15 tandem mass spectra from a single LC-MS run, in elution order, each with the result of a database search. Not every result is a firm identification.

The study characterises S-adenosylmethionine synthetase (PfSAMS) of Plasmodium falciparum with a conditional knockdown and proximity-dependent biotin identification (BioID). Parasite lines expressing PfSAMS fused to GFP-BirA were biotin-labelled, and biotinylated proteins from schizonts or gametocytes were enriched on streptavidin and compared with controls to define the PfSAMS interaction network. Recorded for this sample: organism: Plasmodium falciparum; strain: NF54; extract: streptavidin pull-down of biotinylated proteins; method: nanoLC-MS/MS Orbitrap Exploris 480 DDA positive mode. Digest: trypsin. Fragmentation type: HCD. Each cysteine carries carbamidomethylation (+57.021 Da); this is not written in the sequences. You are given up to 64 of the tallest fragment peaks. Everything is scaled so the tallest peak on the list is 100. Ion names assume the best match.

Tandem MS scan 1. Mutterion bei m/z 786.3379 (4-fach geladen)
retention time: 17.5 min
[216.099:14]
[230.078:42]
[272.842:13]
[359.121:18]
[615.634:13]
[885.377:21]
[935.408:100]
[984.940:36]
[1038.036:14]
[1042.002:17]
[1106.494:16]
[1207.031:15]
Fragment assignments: 935.408 -> y17^2; 984.940 -> y18^2 +V; 230.078 -> b2 +ND; 359.121 -> b3 +E; 216.099 -> internal SQ
Candidate: NDEENEDSQLVTNEGSDKDASTKDENMK
Posterior probability: 60%

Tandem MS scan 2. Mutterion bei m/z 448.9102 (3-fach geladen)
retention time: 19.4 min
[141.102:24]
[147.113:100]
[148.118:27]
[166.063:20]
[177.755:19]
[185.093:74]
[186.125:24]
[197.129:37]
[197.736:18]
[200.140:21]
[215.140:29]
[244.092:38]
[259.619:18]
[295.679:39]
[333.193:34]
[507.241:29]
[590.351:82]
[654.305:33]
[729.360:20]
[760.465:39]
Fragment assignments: 147.113 -> y1 +K; 590.351 -> y5; 295.679 -> y5^2; 760.465 -> y7 +GI; 244.092 -> b2 +DQ; 148.118 -> y1 isotope
Candidate: DQQNVGISDLKK
Posterior probability: 80%

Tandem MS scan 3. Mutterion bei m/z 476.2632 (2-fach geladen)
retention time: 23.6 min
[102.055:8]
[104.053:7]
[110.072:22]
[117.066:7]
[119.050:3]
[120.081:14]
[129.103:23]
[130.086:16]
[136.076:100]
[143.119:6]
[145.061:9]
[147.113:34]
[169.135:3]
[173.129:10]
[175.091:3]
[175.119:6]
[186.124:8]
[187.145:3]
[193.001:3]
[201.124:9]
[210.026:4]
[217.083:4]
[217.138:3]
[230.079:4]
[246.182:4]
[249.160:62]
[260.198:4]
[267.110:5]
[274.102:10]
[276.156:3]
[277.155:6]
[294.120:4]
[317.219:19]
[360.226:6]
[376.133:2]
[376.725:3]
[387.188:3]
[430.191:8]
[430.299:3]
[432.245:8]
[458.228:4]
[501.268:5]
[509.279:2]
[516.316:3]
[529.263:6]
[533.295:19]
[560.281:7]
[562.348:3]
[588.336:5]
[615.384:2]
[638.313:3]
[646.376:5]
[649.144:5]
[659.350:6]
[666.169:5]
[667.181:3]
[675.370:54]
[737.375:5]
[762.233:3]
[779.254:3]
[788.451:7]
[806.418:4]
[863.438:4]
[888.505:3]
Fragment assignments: 147.113 -> y1 +K; 246.182 -> y2 +V; 360.226 -> y3 +N; 588.336 -> y5 +ID; 675.370 -> y6 +S; 788.451 -> y7 +I; 277.155 -> b2 +YI; 129.103 -> y1-H2O; 130.086 -> y1-NH3; 458.228 -> y4-NH3; 249.160 -> a2; 173.129 -> internal IS-CO; 201.124 -> internal IS; 230.079 -> internal DN; 430.191 -> internal SIDN; 136.076 -> Y immonium
Candidate: YISIDNVK
Posterior probability: 95%
Error: +4.8 ppm
Bonds covered: 6 of 7

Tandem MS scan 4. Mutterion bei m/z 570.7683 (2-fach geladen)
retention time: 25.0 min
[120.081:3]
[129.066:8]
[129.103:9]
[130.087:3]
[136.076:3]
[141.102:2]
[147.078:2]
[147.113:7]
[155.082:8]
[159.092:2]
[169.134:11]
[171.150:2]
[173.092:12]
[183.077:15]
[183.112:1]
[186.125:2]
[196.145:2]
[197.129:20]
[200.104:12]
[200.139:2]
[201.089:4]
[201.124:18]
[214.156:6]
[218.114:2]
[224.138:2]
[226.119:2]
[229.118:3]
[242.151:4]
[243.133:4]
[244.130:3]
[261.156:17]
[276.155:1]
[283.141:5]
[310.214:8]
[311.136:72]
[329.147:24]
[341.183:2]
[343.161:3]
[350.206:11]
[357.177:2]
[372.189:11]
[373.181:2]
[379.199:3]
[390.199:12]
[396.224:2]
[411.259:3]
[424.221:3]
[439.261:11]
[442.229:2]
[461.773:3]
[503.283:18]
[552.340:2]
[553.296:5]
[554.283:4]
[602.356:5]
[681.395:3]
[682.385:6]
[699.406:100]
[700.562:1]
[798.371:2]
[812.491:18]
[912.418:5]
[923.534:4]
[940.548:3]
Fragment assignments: 147.113 -> y1 +K; 276.155 -> y2 +E; 798.371 -> y6; 912.418 -> y7 +N; 229.118 -> b2 +DI; 343.161 -> b3 +N; 442.229 -> b4 +V; 129.103 -> y1-H2O; 130.087 -> y1-NH3; 424.221 -> b4-H2O; 201.124 -> a2; 136.076 -> Y immonium
Candidate: DINVEMYEK
Posterior probability: 65%
Probably co-isolated: EAQLPVIENK [z=2] - 201.089 -> b2; 261.156 -> y2; 329.147 -> b3; 390.199 -> y3; 503.283 -> y4; 699.406 -> y6; 812.491 -> y7; 940.548 -> y8

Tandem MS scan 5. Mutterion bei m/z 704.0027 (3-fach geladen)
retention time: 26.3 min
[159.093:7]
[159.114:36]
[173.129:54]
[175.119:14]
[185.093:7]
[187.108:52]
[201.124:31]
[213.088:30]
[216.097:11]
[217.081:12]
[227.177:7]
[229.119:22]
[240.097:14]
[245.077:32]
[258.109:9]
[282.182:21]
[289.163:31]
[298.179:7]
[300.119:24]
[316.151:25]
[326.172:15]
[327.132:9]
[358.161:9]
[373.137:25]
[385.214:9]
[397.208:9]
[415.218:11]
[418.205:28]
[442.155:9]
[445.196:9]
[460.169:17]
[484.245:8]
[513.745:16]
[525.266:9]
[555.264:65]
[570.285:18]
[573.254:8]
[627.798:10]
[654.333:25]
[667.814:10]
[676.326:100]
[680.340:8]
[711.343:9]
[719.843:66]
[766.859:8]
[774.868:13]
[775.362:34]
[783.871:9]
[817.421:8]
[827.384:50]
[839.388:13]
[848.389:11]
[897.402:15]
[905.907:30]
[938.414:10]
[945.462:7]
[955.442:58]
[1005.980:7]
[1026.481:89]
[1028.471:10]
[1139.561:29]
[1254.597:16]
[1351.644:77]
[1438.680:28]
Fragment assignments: none made
Candidate: not identified

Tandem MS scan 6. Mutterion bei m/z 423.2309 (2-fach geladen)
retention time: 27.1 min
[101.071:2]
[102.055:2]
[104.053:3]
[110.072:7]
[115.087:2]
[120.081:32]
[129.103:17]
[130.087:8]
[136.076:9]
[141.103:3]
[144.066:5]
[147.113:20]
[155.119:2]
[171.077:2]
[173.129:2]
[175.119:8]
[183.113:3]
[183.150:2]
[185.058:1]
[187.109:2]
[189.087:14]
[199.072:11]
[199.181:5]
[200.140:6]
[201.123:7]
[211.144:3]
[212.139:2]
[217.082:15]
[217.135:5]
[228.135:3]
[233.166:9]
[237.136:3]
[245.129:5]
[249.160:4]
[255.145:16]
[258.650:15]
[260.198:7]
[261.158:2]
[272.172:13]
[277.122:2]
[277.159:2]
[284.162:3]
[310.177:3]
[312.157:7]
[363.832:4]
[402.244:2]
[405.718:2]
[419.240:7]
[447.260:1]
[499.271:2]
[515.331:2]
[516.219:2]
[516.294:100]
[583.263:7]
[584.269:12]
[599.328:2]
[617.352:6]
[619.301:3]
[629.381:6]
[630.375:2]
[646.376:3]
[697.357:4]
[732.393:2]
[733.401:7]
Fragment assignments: 175.119 -> y1 +R; 272.172 -> y2 +P; 419.240 -> y3 +F; 516.294 -> y4 +P; 258.650 -> y4^2; 629.381 -> y5 +I; 217.082 -> b2 +DT; 255.145 -> y2-NH3; 499.271 -> y4-NH3; 199.072 -> b2-H2O; 312.157 -> b3-H2O; 189.087 -> a2; 183.150 -> internal IP-CO; 211.144 -> internal IP; 217.135 -> internal PF-CO; 245.129 -> internal PF; 120.081 -> F immonium
Candidate: DTIPFPR
Posterior probability: 90%
Error: +3.5 ppm
Bonds covered: 5 of 6

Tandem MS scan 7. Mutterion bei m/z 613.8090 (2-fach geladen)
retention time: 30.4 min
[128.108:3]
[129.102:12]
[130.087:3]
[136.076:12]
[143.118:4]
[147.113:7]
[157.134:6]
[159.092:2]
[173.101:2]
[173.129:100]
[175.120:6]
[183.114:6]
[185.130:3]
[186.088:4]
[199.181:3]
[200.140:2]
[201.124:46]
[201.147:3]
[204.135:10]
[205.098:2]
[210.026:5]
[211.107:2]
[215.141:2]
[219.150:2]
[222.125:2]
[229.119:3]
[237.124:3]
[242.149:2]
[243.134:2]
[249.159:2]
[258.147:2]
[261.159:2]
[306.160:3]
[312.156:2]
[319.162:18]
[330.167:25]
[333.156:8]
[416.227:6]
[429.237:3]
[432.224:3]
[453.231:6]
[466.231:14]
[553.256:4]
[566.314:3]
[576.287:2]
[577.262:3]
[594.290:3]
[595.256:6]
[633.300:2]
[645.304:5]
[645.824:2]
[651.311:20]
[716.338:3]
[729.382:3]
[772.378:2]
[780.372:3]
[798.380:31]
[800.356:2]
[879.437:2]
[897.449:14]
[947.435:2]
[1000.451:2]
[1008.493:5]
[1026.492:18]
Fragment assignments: 147.113 -> y1 +K; 897.449 -> y7; 1026.492 -> y8 +E; 201.124 -> b2 +SL; 330.167 -> b3 +E; 129.102 -> y1-H2O; 130.087 -> y1-NH3; 879.437 -> y7-H2O; 1008.493 -> y8-H2O; 183.114 -> b2-H2O; 312.156 -> b3-H2O; 173.129 -> a2; 215.141 -> internal LE-CO; 243.134 -> internal LE; 261.159 -> internal FL
Candidate: SLEDFLKSCK
Posterior probability: 30%

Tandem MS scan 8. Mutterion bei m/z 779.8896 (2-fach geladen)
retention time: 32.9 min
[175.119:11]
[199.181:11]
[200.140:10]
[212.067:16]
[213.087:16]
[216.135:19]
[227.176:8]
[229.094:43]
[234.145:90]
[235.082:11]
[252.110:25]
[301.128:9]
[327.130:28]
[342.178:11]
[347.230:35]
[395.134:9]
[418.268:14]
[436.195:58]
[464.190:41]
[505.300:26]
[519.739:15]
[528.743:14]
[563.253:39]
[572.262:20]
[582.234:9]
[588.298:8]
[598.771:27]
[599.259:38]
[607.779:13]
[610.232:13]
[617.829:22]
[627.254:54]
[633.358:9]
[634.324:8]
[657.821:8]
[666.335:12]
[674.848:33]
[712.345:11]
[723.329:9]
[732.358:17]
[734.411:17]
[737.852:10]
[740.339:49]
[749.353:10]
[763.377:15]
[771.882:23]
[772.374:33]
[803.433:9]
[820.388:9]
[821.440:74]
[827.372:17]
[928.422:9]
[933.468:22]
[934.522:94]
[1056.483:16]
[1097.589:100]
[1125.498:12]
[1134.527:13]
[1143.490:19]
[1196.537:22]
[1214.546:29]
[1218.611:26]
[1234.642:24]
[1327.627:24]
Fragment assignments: none made
Candidate: unidentified

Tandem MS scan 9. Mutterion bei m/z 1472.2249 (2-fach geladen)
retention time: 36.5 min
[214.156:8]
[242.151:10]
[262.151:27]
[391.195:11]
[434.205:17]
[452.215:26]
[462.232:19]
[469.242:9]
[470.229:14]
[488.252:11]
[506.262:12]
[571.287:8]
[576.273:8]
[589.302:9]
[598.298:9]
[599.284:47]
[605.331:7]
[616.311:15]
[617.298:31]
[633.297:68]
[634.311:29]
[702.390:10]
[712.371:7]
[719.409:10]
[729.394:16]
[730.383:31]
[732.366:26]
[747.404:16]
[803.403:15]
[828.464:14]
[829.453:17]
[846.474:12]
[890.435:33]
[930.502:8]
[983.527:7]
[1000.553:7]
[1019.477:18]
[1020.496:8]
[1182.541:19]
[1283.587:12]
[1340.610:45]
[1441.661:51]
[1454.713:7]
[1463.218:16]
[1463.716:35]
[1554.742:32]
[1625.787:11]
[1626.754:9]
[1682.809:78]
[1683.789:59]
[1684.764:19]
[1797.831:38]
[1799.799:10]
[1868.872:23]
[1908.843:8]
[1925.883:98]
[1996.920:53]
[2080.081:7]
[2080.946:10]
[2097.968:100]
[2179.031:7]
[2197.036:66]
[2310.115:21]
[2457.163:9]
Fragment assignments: none made
Candidate: no confident match

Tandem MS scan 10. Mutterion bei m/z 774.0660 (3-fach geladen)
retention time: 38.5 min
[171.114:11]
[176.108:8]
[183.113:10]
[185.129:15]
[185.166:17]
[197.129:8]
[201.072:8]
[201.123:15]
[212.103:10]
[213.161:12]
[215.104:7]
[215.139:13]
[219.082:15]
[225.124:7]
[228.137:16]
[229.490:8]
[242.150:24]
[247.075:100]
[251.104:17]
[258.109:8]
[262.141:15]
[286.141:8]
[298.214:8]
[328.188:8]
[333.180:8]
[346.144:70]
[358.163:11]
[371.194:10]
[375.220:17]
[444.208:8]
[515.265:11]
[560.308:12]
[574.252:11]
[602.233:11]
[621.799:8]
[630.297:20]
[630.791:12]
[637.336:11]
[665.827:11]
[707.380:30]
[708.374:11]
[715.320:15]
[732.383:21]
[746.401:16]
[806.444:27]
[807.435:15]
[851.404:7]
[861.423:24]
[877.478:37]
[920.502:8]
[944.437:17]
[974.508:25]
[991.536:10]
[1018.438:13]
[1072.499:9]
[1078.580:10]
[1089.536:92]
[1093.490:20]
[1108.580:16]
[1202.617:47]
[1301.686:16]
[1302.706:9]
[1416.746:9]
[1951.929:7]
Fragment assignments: 262.141 -> y2 +DK; 333.180 -> y3 +A; 560.308 -> y5 +VQ; 707.380 -> y6 +F; 806.444 -> y7 +V; 877.478 -> y8 +A; 746.401 -> y14^2; 242.150 -> b2 +LQ; 371.194 -> b3 +E; 944.437 -> b8; 630.297 -> b11^2 +LSD; 444.208 -> y4-NH3; 225.124 -> b2-NH3
Candidate: LQETDKNDLSDALAVFVQADK
Posterior probability: 99%
Error: +7.2 ppm
Bonds covered: 11 of 20
Probably co-isolated: MDVIDLEDEIIDK [z=2] - 247.075 -> b2; 346.144 -> b3; 732.383 -> y6; 861.423 -> y7; 974.508 -> y8; 1089.536 -> y9; 1202.617 -> y10; 1301.686 -> y11

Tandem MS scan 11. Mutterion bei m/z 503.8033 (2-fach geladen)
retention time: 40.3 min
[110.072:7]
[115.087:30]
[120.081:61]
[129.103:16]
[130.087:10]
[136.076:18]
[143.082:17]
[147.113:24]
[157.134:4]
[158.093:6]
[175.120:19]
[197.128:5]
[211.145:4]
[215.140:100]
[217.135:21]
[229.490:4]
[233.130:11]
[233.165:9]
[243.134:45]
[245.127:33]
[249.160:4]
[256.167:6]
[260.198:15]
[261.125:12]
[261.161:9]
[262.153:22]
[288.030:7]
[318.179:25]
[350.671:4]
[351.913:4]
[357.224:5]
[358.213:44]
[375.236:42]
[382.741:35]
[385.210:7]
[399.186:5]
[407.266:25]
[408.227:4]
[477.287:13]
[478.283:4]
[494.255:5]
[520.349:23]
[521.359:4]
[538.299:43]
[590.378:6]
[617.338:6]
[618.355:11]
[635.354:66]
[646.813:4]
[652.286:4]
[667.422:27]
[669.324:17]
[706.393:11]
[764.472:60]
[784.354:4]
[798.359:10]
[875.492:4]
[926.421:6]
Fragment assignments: 147.113 -> y1 +K; 260.198 -> y2 +L; 407.266 -> y3 +F; 520.349 -> y4 +L; 667.422 -> y5 +F; 764.472 -> y6 +P; 382.741 -> y6^2; 243.134 -> b2 +LE; 129.103 -> y1-H2O; 130.087 -> y1-NH3; 215.140 -> a2; 217.135 -> internal PF-CO; 233.165 -> internal FL-CO; 245.127 -> internal PF; 261.161 -> internal FL; 358.213 -> internal PFL; 408.227 -> internal FLF; 120.081 -> F immonium
Candidate: LEPFLFLK
Posterior probability: 95%
Error: +2.1 ppm
Bonds covered: 6 of 7

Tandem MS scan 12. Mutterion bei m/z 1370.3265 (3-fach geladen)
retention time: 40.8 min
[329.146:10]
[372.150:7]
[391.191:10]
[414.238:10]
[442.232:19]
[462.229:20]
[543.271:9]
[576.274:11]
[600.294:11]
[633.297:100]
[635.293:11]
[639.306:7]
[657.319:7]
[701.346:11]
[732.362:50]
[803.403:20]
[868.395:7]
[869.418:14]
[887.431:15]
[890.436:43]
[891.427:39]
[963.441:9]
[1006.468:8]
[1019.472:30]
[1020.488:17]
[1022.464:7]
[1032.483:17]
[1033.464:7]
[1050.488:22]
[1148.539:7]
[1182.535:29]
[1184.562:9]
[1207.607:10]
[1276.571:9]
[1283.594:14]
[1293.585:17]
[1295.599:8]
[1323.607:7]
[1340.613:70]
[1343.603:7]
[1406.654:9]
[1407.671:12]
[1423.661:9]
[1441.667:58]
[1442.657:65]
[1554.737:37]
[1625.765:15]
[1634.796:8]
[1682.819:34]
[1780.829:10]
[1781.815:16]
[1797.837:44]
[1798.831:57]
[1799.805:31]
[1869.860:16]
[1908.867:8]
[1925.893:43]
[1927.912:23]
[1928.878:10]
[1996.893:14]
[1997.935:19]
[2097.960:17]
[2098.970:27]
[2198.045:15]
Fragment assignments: none made
Candidate: none found

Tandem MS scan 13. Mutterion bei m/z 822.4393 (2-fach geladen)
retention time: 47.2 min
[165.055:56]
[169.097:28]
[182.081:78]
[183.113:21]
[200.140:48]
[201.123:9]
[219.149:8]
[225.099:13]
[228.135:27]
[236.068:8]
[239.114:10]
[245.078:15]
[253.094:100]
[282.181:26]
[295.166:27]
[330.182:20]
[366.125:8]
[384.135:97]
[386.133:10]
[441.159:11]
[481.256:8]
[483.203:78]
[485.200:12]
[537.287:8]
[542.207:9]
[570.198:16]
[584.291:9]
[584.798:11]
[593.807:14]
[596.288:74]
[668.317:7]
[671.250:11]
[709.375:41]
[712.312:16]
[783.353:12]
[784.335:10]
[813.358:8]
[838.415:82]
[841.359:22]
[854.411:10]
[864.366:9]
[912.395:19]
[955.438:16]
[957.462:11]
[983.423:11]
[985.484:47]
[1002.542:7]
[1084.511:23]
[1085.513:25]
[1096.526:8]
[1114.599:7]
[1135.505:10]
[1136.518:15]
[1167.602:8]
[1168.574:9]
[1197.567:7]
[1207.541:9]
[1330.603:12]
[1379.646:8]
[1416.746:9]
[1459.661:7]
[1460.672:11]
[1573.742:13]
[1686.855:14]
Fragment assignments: none made
Candidate: unidentified

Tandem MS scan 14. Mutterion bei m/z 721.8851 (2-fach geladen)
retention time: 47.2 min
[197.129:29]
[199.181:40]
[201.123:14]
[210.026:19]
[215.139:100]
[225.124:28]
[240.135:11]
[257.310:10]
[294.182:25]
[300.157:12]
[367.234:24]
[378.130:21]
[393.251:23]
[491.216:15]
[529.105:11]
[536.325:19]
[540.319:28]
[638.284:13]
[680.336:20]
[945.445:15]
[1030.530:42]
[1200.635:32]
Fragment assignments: 294.182 -> y2 +FK; 393.251 -> y3 +V; 540.319 -> y4 +F; 1030.530 -> y8; 1200.635 -> y10 +GI; 300.157 -> b3 +EIG; 225.124 -> b2-H2O; 215.139 -> a2; 378.130 -> internal DDF; 491.216 -> internal IDDF
Candidate: EIGIDDFIFVFK
Posterior probability: 98%
Error: +4.4 ppm
Bonds covered: 6 of 11

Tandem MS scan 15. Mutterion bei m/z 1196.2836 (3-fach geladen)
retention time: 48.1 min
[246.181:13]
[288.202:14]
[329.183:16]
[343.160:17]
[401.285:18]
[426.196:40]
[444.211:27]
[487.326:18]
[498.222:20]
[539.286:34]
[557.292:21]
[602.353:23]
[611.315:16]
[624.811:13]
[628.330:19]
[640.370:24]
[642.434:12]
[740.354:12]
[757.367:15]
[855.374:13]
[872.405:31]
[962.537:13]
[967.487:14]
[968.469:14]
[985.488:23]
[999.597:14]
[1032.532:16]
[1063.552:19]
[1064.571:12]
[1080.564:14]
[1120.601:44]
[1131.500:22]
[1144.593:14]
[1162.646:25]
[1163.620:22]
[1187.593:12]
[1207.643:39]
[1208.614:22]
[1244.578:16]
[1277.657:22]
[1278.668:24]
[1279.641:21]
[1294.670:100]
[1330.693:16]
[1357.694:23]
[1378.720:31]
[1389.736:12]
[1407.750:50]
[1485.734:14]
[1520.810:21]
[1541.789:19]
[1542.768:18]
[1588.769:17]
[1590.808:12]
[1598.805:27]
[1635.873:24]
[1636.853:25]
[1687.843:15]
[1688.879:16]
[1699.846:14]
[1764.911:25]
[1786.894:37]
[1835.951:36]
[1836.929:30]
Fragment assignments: none made
Candidate: not identified